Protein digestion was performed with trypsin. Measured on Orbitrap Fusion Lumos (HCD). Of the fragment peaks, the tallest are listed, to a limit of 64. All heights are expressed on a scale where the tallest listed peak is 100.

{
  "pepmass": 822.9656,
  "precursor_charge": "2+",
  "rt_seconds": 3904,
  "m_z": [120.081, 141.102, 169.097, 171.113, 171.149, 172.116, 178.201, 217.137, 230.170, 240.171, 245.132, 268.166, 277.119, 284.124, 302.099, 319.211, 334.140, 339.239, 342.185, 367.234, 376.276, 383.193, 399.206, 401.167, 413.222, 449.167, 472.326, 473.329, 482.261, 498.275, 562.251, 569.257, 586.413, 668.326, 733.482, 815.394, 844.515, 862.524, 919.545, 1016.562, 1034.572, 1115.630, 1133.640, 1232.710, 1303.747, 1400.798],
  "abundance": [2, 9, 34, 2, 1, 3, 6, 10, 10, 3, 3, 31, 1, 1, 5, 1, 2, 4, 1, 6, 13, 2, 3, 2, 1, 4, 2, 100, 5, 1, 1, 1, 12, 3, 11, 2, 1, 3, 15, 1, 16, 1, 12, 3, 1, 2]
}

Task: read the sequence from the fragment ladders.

Charge 2+ and m/z 822.9656 put the neutral mass of the precursor at 1643.917 Da.

y ladder (C-terminus first), start = water + proton (19.018):
y1 376.276: +357.258 = K(+229.16)
y2 473.329: +97.053 = P
y3 586.413: +113.084 = L/I
y4 733.482: +147.069 = F
y5 862.524: +129.042 = E
y6 919.545: +57.021 = G
y7 1034.572: +115.027 = D
y8 1133.640: +99.068 = V
y9 1232.710: +99.070 = V
y10 1303.747: +71.037 = A
y11 1400.798: +97.051 = P
Delta (MH+ - last y): 244.13 = a gap, perhaps F + P, or L/I + M

Reading the b ions from the N-terminus, with a proton (1.007) as the start:
b2 245.132: +244.125 = a gap, perhaps F + P, or L/I + M
b3 342.185: +97.053 = P
b4 413.222: +71.037 = A

Combined: [244.125 Da]PAVVDGEFLPK(tmt). These steps give only the mass of each gap. L is written for L/I.

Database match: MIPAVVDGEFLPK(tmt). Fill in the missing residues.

244.125 Da is MI, whose residues add up to 244.125.
Whole peptide: calculated 1643.916 Da, measured 1643.917.

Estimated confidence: 99%
Peak assignments: {"y2": 473.329, "internal PA": 169.097, "internal PAV": 268.166, "y7": 1034.572, "y6": 919.545, "y1": 376.276, "y3": 586.413, "y8": 1133.640, "y4": 733.482, "a2": 217.137, "intact tag": 230.170, "internal PA-CO": 141.102, "internal PAVV": 367.234, "internal PAVVD": 482.261, "internal DGE": 302.099, "internal DGEF": 449.167, "b2": 245.132, "y5": 862.524, "y9": 1232.710, "internal AV": 171.113, "internal VDGE": 401.167, "internal GEF": 334.140, "Imm-F": 120.081, "y11": 1400.798, "b3": 342.185, "y10": 1303.747, "b4": 413.222, "y8-H2O": 1115.630, "y7-H2O": 1016.562, "y5-H2O": 844.515, "internal EF": 277.119}